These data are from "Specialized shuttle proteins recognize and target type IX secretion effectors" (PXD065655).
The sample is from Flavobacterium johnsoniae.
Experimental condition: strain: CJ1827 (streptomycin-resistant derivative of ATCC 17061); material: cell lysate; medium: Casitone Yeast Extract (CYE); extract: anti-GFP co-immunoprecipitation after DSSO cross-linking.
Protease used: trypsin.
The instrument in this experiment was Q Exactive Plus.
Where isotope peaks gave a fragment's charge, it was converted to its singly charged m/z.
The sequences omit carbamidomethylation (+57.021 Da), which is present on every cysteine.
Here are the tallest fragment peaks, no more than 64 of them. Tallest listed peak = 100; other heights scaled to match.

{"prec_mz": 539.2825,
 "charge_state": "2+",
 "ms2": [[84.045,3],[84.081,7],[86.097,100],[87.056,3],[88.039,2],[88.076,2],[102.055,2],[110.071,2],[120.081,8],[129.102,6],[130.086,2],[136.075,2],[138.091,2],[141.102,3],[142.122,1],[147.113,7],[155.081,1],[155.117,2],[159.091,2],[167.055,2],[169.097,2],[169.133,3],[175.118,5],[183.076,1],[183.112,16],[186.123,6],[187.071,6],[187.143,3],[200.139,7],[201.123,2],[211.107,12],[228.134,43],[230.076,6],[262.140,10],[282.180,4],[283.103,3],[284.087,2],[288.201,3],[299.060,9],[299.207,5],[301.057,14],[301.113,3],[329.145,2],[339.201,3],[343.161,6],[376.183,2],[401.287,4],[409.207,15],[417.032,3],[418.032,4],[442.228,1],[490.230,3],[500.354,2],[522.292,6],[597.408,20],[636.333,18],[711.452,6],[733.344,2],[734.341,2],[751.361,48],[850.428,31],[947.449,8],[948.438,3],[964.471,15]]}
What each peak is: 147.113 = y1+, 262.140 = y2+, 409.207 = y3+, 522.292 = y4+, 636.333 = y5+, 751.361 = y6+, 376.183 = y6++, 850.428 = y7+, 964.471 = y8+, 228.134 = b2+, 442.228 = b4+, 129.102 = y1-H2O+, 130.086 = y1-NH3+, 733.344 = y6-H2O+, 734.341 = y6-NH3+, 947.449 = y8-NH3+, 211.107 = b2-NH3+, 200.139 = a2+, 299.207 = a3+, 230.076 = internal N(deam)N, 329.145 = internal NVN(deam), 343.161 = internal N(deam)NL, 490.230 = internal N(deam)NLF, 84.081 = imm(K-NH3), 86.097 = imm(L/I), 87.056 = imm(N), 88.039 = imm(D), 120.081 = imm(F)
Best match: LNVN(deam)NLFDK
Confidence: confident, 99%
Other possibilities: none
Modified residues: deamidation on N4 | Chemical formula: C48H76N12O16 | Matched intensity: 72% | Backbone bonds with an ion: 8 of 8